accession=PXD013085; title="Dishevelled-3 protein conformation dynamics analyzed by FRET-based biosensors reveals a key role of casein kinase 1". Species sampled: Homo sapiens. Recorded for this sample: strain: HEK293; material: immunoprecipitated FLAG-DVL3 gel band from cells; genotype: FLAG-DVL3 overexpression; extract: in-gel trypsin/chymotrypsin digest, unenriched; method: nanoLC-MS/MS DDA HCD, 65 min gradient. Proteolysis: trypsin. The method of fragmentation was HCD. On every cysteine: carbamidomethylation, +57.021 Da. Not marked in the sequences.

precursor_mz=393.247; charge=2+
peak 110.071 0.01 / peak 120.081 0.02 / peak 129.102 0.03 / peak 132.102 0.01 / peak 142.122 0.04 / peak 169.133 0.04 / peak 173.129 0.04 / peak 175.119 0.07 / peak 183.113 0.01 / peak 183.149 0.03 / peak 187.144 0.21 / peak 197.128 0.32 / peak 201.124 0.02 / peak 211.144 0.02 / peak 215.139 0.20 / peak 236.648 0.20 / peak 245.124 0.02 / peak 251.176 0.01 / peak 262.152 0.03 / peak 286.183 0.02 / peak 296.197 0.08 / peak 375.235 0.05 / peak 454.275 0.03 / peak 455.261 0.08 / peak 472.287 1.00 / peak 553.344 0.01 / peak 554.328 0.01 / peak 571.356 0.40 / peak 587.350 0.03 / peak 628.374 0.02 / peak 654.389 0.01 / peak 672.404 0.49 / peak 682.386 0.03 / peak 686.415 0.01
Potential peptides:
1. ITVPLSR, 0.99
Molecular formula: C35H64N10O10
Calculated monoisotopic mass: 784.4807 Da
Cleavages seen: 6 of 6
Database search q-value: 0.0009
Protein match: Delta-1-pyrroline-5-carboxylate synthase (ALDH18A1, P54886)
Position in protein: 49-55
Species: Homo sapiens
Observed mass: 784.479 Da
Cleavage: one end was not made by the enzyme
Order taken from the database: none
What each peak is: 173.129 = internal TV-CO, 175.119 = y1, 183.113 = internal TV-H2O, 183.149 = internal PL-CO, 187.144 = a2, 197.128 = b2-H2O, 201.124 = internal TV, 211.144 = internal PL, 215.139 = b2, 236.648 = y4 2+, 245.124 = y2-NH3, 262.152 = y2, 286.183 = y5 2+, 296.197 = b3-H2O, 375.235 = y3, 454.275 = y4-H2O, 455.261 = y4-NH3, 472.287 = y4, 553.344 = y5-H2O, 554.328 = y5-NH3, 571.356 = y5, 654.389 = y6-H2O, 672.404 = y6